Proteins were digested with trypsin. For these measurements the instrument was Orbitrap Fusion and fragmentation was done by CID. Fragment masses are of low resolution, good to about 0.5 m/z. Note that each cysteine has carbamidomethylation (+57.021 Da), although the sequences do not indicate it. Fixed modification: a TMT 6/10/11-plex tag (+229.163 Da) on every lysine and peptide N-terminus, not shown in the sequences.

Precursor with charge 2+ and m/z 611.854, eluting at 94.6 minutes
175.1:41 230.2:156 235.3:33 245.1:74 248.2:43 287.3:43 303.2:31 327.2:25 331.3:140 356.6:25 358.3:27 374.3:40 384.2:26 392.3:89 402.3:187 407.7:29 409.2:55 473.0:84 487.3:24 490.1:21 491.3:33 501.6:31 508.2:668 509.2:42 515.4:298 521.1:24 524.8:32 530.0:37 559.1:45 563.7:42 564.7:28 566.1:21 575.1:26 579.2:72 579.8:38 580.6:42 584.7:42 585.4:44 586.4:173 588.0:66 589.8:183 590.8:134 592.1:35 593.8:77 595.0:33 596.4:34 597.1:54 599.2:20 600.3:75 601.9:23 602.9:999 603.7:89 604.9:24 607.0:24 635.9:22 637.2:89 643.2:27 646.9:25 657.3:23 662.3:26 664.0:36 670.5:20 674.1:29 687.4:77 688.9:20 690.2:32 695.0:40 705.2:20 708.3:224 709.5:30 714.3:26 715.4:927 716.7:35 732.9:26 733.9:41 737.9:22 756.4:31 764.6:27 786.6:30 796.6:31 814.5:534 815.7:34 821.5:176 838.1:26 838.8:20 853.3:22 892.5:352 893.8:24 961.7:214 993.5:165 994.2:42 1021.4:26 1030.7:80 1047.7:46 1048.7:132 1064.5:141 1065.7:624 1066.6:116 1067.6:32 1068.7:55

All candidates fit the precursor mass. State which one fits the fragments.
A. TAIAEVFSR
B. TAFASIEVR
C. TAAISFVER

TAIAEVFSR (A). Matches among the b and y ions: 15 for A, 8 for B and 9 for C.

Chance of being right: 0.99
Peak annotations:
- precursor-H2O^2+, 602.9
- b5, 715.4
- y4, 508.2
- b6, 814.5
- y8, 892.5
- b3, 515.4
- y6, 708.3
- b7, 961.7
- b2, 402.3
- y7, 821.5
- b4, 586.4
- b1, 331.3
- b8, 1048.7
- y2-NH3, 245.1
- y3, 409.2
- y4 isotope, 509.2
- y1, 175.1
- a2, 374.3
- b6 isotope, 815.7
- y4-NH3, 491.3
- a1, 303.2
- b6-H2O, 796.6
- y6 isotope, 709.5
- b2-H2O, 384.2
- a3, 487.3